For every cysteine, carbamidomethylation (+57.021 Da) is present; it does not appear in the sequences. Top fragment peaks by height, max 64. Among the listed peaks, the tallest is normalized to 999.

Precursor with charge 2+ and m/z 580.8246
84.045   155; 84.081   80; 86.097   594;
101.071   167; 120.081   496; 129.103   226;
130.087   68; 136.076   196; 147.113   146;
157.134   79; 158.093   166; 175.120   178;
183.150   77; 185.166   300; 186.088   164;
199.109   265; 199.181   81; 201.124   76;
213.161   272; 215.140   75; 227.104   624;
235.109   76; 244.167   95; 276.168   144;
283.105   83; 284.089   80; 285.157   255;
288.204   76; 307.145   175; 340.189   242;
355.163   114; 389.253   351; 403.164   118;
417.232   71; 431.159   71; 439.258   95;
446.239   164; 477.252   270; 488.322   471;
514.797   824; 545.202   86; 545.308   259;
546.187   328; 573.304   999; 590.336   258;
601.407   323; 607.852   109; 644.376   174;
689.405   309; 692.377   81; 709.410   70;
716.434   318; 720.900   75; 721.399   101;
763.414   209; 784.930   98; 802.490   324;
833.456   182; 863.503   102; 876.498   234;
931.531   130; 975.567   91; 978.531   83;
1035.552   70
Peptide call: NAVIAFEQLR, very high
Modified residues: none; Monoisotopic mass: 1159.6350 Da; Error: -0.3 ppm; Intensity explained: 30%; Bonds covered: 7 of 9; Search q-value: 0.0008; Precursor neutral mass: 1159.635 Da; Order not fixed by the main ion series: N1-A2, E7-Q8
Assigned peaks:
m/z 175.120: y(1)
m/z 288.204: y(2)
m/z 545.308: y(4)
m/z 692.377: y(5)
m/z 763.414: y(6)
m/z 876.498: y(7)
m/z 975.567: y(8)
m/z 186.088: b(2)
m/z 285.157: b(3)
m/z 514.797: y(9)-H2O 2+
m/z 158.093: a(2)
m/z 84.045: imm E-H2O
m/z 86.097: imm L/I
m/z 101.071: imm Q
m/z 120.081: imm F

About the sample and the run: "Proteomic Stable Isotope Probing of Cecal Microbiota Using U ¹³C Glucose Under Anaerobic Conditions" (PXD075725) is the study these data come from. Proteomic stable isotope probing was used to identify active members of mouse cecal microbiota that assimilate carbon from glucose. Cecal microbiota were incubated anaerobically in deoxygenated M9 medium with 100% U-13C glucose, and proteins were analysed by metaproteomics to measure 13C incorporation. Experimental condition: organism: mouse cecal microbiota; treatment: 100% U-13C glucose labelling; medium: deoxygenated M9 medium with 0.3 g/L sodium thioglycolate; setting: anaerobic incubation. Protease for the digest: trypsin. Note that the data were acquired on Orbitrap Fusion Lumos with HCD fragmentation.